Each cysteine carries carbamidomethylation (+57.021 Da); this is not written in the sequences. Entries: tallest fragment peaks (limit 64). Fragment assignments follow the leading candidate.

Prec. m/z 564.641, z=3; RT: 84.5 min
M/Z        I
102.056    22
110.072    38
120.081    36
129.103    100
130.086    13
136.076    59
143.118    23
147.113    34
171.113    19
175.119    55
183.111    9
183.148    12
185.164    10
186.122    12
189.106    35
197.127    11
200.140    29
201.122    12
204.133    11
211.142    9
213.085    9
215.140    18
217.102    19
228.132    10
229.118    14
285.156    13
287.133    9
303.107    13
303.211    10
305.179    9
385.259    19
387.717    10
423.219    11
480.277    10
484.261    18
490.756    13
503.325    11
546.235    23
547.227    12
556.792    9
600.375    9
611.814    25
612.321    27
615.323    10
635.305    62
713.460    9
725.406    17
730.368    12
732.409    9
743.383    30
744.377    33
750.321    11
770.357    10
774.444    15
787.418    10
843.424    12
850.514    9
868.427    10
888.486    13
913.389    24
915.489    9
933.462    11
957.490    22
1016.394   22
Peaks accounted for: 175.119: y1, 484.261: y4, 612.321: y5, 725.406: y6, 611.814: y11^2, 732.409: y13^2, 229.118: b2, 201.122: a2, 110.072: imm H
Best hit: LDIKPDDAVLQHATR
Posterior probability: 99%
Elemental formula: C73H122N22O24 | Monoisotopic mass: 1690.9002 Da | Share of listed intensity explained: 17% | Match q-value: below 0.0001 | Protein match: Apical junction component 1 homolog (AJM1, C9J069) | Position in protein: 188-202 | Organism: Homo sapiens | Order not shown by the fragments: L1-D2, I3-K4, P5-V9, H12-T14

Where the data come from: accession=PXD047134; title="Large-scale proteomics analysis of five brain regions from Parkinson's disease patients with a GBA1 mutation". The sample is from Homo sapiens. Conditions of this sample: material: brain tissue; clinical group: idiopathic Parkinson's disease. Cleavage enzyme: trypsin. Tandem mass spectra were obtained on Q Exactive HF by means of HCD fragmentation.